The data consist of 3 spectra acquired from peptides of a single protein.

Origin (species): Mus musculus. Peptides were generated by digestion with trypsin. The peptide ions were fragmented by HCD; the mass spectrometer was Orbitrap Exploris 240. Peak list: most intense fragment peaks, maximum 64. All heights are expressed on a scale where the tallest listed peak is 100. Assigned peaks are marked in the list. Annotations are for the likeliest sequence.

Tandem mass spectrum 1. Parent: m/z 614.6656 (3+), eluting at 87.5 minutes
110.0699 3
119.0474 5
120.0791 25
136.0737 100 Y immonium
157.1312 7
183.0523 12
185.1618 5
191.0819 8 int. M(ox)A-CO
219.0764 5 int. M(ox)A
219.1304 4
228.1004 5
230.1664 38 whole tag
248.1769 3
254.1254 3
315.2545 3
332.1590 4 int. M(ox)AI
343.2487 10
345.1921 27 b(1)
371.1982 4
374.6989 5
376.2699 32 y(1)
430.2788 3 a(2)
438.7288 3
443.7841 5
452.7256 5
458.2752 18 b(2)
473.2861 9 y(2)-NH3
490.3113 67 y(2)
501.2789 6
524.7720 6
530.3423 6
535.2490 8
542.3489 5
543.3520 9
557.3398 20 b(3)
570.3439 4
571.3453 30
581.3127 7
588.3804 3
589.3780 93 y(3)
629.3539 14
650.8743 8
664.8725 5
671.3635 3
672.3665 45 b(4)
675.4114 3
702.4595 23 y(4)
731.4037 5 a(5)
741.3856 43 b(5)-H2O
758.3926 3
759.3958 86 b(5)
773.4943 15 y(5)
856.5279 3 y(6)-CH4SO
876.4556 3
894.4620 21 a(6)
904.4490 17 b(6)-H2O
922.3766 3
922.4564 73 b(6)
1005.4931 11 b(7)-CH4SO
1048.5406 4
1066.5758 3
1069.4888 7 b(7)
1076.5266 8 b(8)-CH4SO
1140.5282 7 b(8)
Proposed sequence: (tmt)-N(deam)LVDSYM(ox)AIVNK(tmt)
Certainty: 0.99

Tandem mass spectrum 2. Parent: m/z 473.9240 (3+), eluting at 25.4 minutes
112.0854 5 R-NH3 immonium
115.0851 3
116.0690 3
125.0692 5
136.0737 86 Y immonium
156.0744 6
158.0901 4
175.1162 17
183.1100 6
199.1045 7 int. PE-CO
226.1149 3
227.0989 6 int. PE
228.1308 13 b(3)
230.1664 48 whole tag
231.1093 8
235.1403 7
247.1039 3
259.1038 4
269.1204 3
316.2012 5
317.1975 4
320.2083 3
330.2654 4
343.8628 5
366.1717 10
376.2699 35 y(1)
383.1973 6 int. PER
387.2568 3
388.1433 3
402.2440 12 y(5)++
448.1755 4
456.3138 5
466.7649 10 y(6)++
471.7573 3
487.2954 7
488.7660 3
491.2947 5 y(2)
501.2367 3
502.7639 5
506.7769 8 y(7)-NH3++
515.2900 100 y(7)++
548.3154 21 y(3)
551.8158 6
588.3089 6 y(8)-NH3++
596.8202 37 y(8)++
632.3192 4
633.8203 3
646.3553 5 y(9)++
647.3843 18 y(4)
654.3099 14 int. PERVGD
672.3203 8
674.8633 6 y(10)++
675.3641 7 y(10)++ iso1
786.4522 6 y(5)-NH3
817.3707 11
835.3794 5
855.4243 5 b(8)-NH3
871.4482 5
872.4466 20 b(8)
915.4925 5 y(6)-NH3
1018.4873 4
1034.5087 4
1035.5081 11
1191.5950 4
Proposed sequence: AGVYPERVGDK(tmt)
Certainty: 0.99

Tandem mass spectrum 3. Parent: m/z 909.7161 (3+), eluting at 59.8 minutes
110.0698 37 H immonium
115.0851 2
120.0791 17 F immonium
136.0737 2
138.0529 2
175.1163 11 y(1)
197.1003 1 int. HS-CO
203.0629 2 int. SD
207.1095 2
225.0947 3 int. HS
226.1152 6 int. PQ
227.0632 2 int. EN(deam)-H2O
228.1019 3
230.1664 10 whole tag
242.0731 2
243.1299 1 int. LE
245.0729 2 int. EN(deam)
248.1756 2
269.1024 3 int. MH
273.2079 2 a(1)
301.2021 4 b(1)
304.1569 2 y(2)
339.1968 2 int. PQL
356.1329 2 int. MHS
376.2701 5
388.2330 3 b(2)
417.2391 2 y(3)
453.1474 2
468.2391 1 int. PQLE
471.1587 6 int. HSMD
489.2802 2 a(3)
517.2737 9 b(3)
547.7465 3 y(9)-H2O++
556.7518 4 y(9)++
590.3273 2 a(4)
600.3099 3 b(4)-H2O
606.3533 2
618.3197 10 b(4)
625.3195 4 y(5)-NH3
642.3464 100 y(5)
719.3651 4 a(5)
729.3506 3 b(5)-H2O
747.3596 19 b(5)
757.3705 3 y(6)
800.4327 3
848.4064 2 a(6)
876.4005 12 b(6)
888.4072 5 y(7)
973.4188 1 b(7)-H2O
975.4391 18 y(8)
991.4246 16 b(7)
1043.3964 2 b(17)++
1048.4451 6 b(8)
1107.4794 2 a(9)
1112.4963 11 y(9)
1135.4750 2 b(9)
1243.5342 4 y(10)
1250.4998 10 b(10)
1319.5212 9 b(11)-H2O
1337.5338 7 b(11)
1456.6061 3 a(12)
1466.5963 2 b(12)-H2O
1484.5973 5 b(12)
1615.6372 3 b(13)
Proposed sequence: (tmt)-ASETEEN(deam)GSDSFMHSMDPQLER
Certainty: 0.99

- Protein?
  Dynamin-1 (Dnm1, P39053).

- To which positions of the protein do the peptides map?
  AGVYPERVGDK (623-633), ASETEENGSDSFMHSMDPQLER (636-657), NLVDSYMAIVNK (664-675).

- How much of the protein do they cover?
  5%, that is 45 of 867 residues.